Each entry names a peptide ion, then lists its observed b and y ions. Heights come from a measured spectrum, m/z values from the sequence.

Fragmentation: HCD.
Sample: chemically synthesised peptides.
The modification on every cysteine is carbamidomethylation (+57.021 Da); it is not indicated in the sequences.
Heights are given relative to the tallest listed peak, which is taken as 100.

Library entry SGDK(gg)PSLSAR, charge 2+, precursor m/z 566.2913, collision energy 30
145.061 | 1% <b(2)>
175.119 | 3% <y(1)>
246.156 | 2% <y(2)>
260.088 | 2% <b(3)>
333.188 | 7% <y(3)>
436.751 | 16% <y(7)++>
446.272 | 2% <y(4)>
494.265 | 5% <y(8)++>
502.226 | 24% <b(4)>
522.775 | 4% <y(9)++>
533.304 | 5% <y(5)>
599.278 | 1% <b(5)>
630.357 | 100% <y(6)>
799.394 | 2% <b(7)>
872.495 | 3% <y(7)>
987.522 | 2% <y(8)>

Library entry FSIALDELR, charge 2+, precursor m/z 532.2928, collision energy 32
175.119 | 10% <y(1)>
235.108 | 29% <b(2)>
288.203 | 10% <y(2)>
323.182 | 2% <y(5)++>
348.192 | 6% <b(3)>
415.243 | 3% <y(7)++>
417.246 | 17% <y(3)>
419.229 | 6% <b(4)>
532.273 | 89% <y(4)>
645.357 | 57% <y(5)>
716.394 | 100% <y(6)>
776.383 | 1% <b(7)>
829.478 | 43% <y(7)>
889.467 | 1% <b(8)>
916.510 | 26% <y(8)>

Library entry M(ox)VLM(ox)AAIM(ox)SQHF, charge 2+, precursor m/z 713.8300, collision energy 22
166.086 | 3% <y(1)>
247.111 | 99% <b(2)>
303.145 | 22% <y(2)>
360.195 | 100% <b(3)>
431.204 | 5% <y(3)>
507.231 | 51% <b(4)>
518.236 | 36% <y(4)>
534.236 | 13% <y(9)++>
578.268 | 33% <b(5)>
590.778 | 78% <y(10)++>
631.291 | 23% <b(11)++>
640.312 | 7% <y(11)++>
649.305 | 39% <b(6)>
665.271 | 63% <y(5)>
762.389 | 30% <b(7)>
778.355 | 58% <y(6)>
849.392 | 63% <y(7)>
909.424 | 17% <b(8)>
920.429 | 83% <y(8)>
996.456 | 3% <b(9)>
1067.465 | 99% <y(9)>
1124.515 | 4% <b(10)>
1180.549 | 77% <y(10)>
1279.617 | 3% <y(11)>

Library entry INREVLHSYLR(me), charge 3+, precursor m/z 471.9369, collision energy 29
189.135 | 11% <y(1)>
228.134 | 1% <b(2)>
302.219 | 6% <y(2)>
306.677 | 2% <b(5)++>
345.190 | 38% <y(5)++>
384.235 | 1% <b(3)>
401.732 | 6% <y(6)++>
431.748 | 21% <b(7)++>
451.266 | 1% <y(7)++>
465.282 | 21% <y(3)>
475.264 | 9% <b(8)++>
513.278 | 10% <b(4)>
552.314 | 100% <y(4)>
612.346 | 36% <b(5)>
613.338 | 10% <b(10)++>
650.860 | 15% <y(10)++>
689.373 | 30% <y(5)>
725.430 | 74% <b(6)>
802.457 | 2% <y(6)>

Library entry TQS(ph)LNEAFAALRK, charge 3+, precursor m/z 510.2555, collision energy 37
147.113 | 4% <y(1)>
230.114 | 14% <b(2)>
244.171 | 5% <y(4)++>
279.690 | 10% <y(5)++>
303.214 | 7% <y(2)>
353.224 | 8% <y(6)++>
388.742 | 3% <y(7)++>
397.112 | 3% <b(3)>
416.298 | 18% <y(3)>
453.264 | 2% <y(8)++>
487.335 | 57% <y(4)>
510.285 | 5% <y(9)++>
558.372 | 100% <y(5)>
566.827 | 1% <y(10)++>
624.239 | 7% <b(5)>
705.441 | 80% <y(6)>
753.281 | 10% <b(6)>
776.478 | 28% <y(7)>
824.319 | 2% <b(7)>
905.520 | 13% <y(8)>
1019.563 | 6% <y(9)>

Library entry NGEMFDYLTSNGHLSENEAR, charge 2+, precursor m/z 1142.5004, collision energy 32
172.072 | 37% <b(2)>
175.119 | 15% <y(1)>
246.156 | 28% <y(2)>
301.114 | 85% <b(3)>
375.199 | 8% <y(3)>
432.155 | 24% <b(4)>
489.242 | 26% <y(4)>
563.765 | 1% <y(10)++>
579.223 | 6% <b(5)>
607.281 | 3% <y(11)++>
618.284 | 15% <y(5)>
657.805 | 9% <y(12)++>
694.250 | 15% <b(6)>
705.316 | 64% <y(6)>
714.347 | 6% <y(13)++>
795.879 | 16% <y(14)++>
818.400 | 39% <y(7)>
853.392 | 6% <y(15)++>
857.313 | 9% <b(7)>
926.927 | 10% <y(16)++>
955.459 | 23% <y(8)>
970.398 | 5% <b(8)>
992.447 | 8% <y(17)++>
1012.481 | 42% <y(9)>
1056.968 | 3% <y(18)++>
1071.445 | 2% <b(9)>
1085.479 | 3% <y(19)++>
1126.524 | 32% <y(10)>
1213.556 | 62% <y(11)>
1314.603 | 100% <y(12)>
1427.687 | 47% <y(13)>
1466.600 | 6% <b(13)>
1579.685 | 4% <b(14)>
1590.751 | 28% <y(14)>
1705.778 | 21% <y(15)>
1795.759 | 1% <b(16)>
1852.846 | 10% <y(16)>
1983.886 | 3% <y(17)>

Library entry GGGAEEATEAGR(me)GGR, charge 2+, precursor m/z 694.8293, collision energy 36
172.072 | 48% <b(3)>
175.119 | 17% <y(1)>
232.140 | 4% <y(2)>
243.109 | 40% <b(4)>
289.162 | 27% <y(3)>
358.694 | 5% <y(7)++>
372.151 | 19% <b(5)>
409.217 | 8% <y(8)++>
444.736 | 100% <y(9)++>
501.194 | 17% <b(6)>
509.257 | 46% <y(10)++>
516.300 | 5% <y(5)>
572.231 | 5% <b(7)>
573.779 | 8% <y(11)++>
587.337 | 21% <y(6)>
609.297 | 20% <y(12)++>
637.808 | 28% <y(13)++>
716.380 | 6% <y(7)>
817.427 | 16% <y(8)>
888.465 | 17% <y(9)>
1146.550 | 6% <y(11)>
1214.540 | 9% <b(14)>

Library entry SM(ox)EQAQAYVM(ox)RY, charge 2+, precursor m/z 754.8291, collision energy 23
235.075 | 70% <b(2)>
338.182 | 30% <y(2)>
364.117 | 42% <b(3)>
473.726 | 1% <y(7)++>
485.218 | 67% <y(3)>
492.176 | 52% <b(4)>
509.245 | 1% <y(8)++>
563.213 | 57% <b(5)>
573.274 | 4% <y(9)++>
584.286 | 82% <y(4)>
637.795 | 14% <y(10)++>
664.292 | 33% <b(11)++>
691.272 | 31% <b(6)>
711.313 | 9% <y(11)++>
747.349 | 98% <y(5)>
762.309 | 40% <b(7)>
818.387 | 100% <y(6)>
925.372 | 25% <b(8)>
946.445 | 85% <y(7)>
1017.482 | 78% <y(8)>
1024.440 | 18% <b(9)>
1145.541 | 31% <y(9)>
1171.476 | 7% <b(10)>
1274.583 | 48% <y(10)>

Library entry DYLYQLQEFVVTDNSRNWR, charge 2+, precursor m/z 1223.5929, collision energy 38
175.119 | 25% <y(1)>
279.098 | 100% <b(2)>
361.198 | 10% <y(2)>
392.182 | 82% <b(3)>
475.241 | 11% <y(3)>
555.245 | 20% <b(4)>
683.304 | 9% <b(5)>
697.352 | 11% <y(11)++>
718.374 | 5% <y(5)>
796.388 | 9% <b(6)>
832.417 | 36% <y(6)>
882.445 | 6% <y(14)++>
947.444 | 6% <y(7)>
1028.006 | 9% <y(16)++>
1166.079 | 22% <y(18)++>

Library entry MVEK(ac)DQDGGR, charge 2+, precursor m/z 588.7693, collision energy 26
175.119 | 2% <y(1)>
231.116 | 41% <b(2)>
232.140 | 2% <y(2)>
289.162 | 17% <y(3)>
360.159 | 10% <b(3)>
404.189 | 13% <y(4)>
409.194 | 6% <y(7)++>
473.715 | 30% <y(8)++>
523.249 | 17% <y(9)++>
530.264 | 7% <b(4)>
532.247 | 17% <y(5)>
645.291 | 5% <b(5)>
647.274 | 46% <y(6)>
773.350 | 2% <b(6)>
817.380 | 39% <y(7)>
888.377 | 3% <b(7)>
946.422 | 100% <y(8)>
1045.491 | 12% <y(9)>

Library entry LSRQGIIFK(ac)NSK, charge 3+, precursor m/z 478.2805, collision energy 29
147.113 | 5% <y(1)>
201.123 | 4% <b(2)>
234.145 | 3% <y(2)>
271.656 | 3% <b(5)++>
328.198 | 5% <b(6)++>
333.184 | 15% <y(5)++>
348.188 | 18% <y(3)>
357.224 | 3% <b(3)>
389.727 | 9% <y(6)++>
485.283 | 1% <b(4)>
518.293 | 37% <y(4)>
542.305 | 41% <b(5)>
616.859 | 6% <y(10)++>
655.389 | 84% <b(6)>
660.375 | 36% <y(11)++>
665.362 | 100% <y(5)>
768.473 | 16% <b(7)>
778.446 | 45% <y(6)>

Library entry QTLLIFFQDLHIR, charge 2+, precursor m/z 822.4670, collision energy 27
175.119 | 9% <y(1)>
230.114 | 16% <b(2)>
288.203 | 9% <y(2)>
343.198 | 19% <b(3)>
425.262 | 10% <y(3)>
456.282 | 30% <b(4)>
538.346 | 5% <y(4)>
569.366 | 6% <b(5)>
594.830 | 4% <y(9)++>
651.372 | 6% <y(10)++>
653.373 | 9% <y(5)>
707.914 | 6% <y(11)++>
781.432 | 17% <y(6)>
928.500 | 40% <y(7)>
1075.568 | 100% <y(8)>
1188.652 | 51% <y(9)>
1356.731 | 3% <b(11)>
1414.821 | 9% <y(11)>